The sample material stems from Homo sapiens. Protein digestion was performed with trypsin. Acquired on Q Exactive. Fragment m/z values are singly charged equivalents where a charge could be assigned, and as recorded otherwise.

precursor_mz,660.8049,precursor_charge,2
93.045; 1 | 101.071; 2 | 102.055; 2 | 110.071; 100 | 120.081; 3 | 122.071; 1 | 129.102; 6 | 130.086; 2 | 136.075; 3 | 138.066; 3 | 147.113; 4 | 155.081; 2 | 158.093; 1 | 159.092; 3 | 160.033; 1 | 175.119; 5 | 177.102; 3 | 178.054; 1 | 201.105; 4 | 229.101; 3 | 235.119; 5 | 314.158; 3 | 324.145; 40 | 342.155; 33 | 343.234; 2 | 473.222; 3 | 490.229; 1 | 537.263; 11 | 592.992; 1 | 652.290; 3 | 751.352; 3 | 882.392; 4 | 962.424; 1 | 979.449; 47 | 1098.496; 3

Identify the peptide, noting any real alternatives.
1. GFHPMVDSSTSR (0.99)

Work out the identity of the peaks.
Imm-H 110.071, Imm-F 120.081, y1-NH3 158.093, y1 175.119, a2 177.102, internal PM-CO 201.105, internal PM 229.101, internal HP 235.119, a3 314.158, b3-H2O 324.145, b3 342.155, y9++ 490.229, y5 537.263, y6 652.290, y7 751.352, y8 882.392, y9-NH3 962.424, y9 979.449, y10-H2O 1098.496

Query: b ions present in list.
b3.

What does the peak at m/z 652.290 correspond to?
The signal at m/z 652.290 corresponds to y6, namely the last 6 residues (DSSTSR), charge 1+.